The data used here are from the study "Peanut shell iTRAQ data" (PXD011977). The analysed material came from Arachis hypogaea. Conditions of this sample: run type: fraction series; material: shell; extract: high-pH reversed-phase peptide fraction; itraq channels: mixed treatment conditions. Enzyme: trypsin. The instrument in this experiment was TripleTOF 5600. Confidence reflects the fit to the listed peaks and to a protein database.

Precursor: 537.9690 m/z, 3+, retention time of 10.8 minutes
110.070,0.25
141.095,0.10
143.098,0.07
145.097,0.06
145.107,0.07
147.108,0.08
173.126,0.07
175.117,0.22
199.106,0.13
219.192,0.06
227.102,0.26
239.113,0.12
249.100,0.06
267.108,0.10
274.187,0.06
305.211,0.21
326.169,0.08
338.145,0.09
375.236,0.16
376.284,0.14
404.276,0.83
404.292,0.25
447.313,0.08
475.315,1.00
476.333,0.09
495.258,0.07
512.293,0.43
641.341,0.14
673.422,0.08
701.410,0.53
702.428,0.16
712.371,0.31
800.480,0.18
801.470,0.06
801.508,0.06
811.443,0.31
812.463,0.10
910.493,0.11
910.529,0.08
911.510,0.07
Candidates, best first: no reliable match
Neutral mass: 1610.885 Da